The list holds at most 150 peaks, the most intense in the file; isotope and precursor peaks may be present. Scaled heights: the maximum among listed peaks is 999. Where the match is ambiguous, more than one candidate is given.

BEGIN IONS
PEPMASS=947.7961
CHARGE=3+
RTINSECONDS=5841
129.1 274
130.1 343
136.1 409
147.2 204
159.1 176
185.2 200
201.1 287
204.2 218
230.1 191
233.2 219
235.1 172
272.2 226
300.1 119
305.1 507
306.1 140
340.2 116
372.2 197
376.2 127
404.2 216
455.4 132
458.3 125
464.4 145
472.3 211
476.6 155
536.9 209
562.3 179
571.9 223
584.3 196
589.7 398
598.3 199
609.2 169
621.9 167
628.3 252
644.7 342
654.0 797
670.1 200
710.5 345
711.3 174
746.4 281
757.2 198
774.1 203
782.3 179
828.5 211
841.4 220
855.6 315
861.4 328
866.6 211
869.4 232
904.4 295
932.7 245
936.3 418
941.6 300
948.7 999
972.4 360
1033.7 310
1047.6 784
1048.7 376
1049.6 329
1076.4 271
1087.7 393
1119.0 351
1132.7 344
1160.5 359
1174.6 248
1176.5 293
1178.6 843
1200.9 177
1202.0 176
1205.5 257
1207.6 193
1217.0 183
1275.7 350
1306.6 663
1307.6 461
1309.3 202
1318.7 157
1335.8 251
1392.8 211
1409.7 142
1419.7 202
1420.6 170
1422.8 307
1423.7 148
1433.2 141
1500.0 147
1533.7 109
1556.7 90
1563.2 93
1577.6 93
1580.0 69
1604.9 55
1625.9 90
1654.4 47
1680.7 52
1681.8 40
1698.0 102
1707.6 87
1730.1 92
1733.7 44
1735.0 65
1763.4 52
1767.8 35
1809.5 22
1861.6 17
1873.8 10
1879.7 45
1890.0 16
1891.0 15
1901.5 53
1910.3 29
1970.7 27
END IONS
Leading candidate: YAIDRDSDLEQIFDIDADTGAIVTGK
Confidence: high, 99%
Modifications: none
Elemental formula: C123H193N31O46
Error: -1.8 ppm
Intensity explained: 39%
Cleavages seen: 15 of 25
Source protein: Cadherin-22 (Cdh22, Q9WTP5)
Location: 427-452
Taxon: Mus musculus
Order not fixed by the main ion series: Y1-A2, I3-D8, L9-E10, T19-I22
Matched peaks:
147.2  y1+
204.2  y2+
305.1  y3+
404.2  y4+
746.4  y8+
861.4  y9+
932.7  y10+
1047.6  y11+
1160.5  y12+
1275.7  y13+
1422.8  y14+
235.1  b2+
936.3  b8+
1178.6  b10+
589.7  b10++
1306.6  b11+
654.0  b11++
1419.7  b12+
710.5  b12++
1681.8  b14+
841.4  b14++
129.1  y1-H2O+
628.3  y7-NH3+
136.1  imm(Y)
1307.6  b11+ iso1
1420.6  b12+ iso1
1423.7  y14+ iso1

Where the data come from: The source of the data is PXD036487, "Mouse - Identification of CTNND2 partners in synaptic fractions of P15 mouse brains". The specimen is from Mus musculus. Brain subcellular fractionation gave CHAPS-solubilised synaptic membranes; co-IP used anti-CTNND2 or IgG cross-linked to protein G magnetic beads; on-bead trypsin/LysC digestion; C18 StageTip desalting; LC-MS/MS on an Orbitrap Fusion. Sample details: strain: Swiss; material: brain synaptic membrane fraction; time: postnatal day 15. The peptides come from proteins digested with trypsin. Data were collected with HCD fragmentation on Orbitrap Fusion. Fragments were measured at unit resolution, so match them within 0.5 m/z.